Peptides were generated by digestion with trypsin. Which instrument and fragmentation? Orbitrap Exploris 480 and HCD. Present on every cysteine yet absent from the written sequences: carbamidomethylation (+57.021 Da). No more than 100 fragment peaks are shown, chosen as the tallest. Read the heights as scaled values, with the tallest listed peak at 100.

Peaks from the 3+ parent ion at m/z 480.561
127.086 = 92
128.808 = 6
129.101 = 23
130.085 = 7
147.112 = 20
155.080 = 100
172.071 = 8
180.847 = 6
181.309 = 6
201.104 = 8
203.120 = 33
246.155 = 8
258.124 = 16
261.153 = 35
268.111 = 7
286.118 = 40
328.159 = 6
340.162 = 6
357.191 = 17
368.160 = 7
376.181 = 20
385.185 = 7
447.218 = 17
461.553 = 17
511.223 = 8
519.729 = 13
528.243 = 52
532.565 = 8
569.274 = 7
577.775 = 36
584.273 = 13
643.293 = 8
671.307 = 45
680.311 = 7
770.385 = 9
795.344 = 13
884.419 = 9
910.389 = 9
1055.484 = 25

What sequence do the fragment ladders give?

The 3+ precursor ion, m/z 480.561, has neutral mass 1438.661 Da.

y ladder from the C-terminus, baseline water + proton = 19.018:
y1 147.112: +128.094 = K
y2 261.153: +114.041 = N
y3 376.181: +115.028 = a mass that would fit D
y4 447.218: +71.037 = A
y5 584.273: +137.055 = H
y6 671.307: +87.034 = S
y7 770.385: +99.078 = V
y8 884.419: +114.034 = N
y10 1055.484: +171.065 = possibly G + N
From the last y ion to the whole peptide (MH+): 384.18 = a stretch that the mass alone does not identify

b series | from N-terminus | start H+ (1.007):
b2 155.080: +154.073 = possibly G + P
b3 286.118: +131.038 = M
b4 385.185: +99.067 = V

These singly charged ions give only part of the sequence: [154.073]MV[171.065]NVSHA[115.028]NK.

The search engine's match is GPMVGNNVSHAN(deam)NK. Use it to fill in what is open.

154.073 Da is GP, whose residues add up to 154.074.
171.065 Da is GN, whose residues add up to 171.064.
115.028 Da is N(deam), whose residues add up to 115.027.
The peptide's calculated mass is 1438.662 Da.

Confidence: probable, 90%
Close rivals: GPMVGNNVSHANN(deam)K - outside chance, 5%
Ions assigned for the leading candidate: 127.086 is a2, 129.101 is y1-H2O, 130.085 is y1-NH3, 147.112 is y1, 155.080 is b2, 172.071 is int GN, 258.124 is a3, 261.153 is y2, 268.111 is b3-H2O, 286.118 is b3, 328.159 is int NNV, 357.191 is a4, 376.181 is y3, 385.185 is b4, 447.218 is y4, 461.553 is y13+++, 519.729 is y10-NH3++, 528.243 is y10++, 569.274 is y11-NH3++, 577.775 is y11++, 584.273 is y5, 643.293 is y12++, 671.307 is y6, 770.385 is y7, 884.419 is y8, 1055.484 is y10